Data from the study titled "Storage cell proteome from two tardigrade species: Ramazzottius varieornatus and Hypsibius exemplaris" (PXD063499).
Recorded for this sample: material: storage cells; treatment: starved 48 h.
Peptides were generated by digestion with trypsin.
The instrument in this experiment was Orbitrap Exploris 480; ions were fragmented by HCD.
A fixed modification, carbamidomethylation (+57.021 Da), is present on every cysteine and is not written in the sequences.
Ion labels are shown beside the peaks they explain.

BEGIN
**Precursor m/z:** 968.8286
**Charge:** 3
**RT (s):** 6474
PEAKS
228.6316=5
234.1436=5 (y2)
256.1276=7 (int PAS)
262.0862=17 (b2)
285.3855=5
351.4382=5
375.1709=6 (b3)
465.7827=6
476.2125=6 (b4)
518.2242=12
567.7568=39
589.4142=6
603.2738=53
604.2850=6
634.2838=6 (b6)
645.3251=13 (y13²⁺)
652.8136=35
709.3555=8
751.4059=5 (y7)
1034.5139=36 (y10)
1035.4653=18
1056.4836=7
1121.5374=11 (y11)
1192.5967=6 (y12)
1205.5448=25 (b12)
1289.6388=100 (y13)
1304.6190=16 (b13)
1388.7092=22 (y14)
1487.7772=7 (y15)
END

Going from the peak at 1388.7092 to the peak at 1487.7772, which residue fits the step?
Spacing 99.0680 -> valine (V), residue mass 99.0684.

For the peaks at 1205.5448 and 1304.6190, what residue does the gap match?
The observed gap, 99.0742, agrees with the residue mass of valine (V), 99.0684.

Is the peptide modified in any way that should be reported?
Yes, it bears oxidation on M2.

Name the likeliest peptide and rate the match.
NM[Oxidation]ITGTSQADVAVLVVPASPGEFEAGISK
Reliability: firm, 99%

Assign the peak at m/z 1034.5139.
m/z: 1034.5139 | Ion: y10 | Description: the last 10 residues (PGEFEAGISK), charge 1+

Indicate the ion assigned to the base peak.
m/z 1289.6388: y13, the last 13 residues (PASPGEFEAGISK), charge 1+.

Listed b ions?
b2, b3, b4, b6, b12 and b13.

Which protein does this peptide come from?
Elongation factor 1-alpha (RvY_12370-1, A0A1D1VJB8, Ramazzottius varieornatus), residues 101 to 129; number of other genes with the same peptide: 1.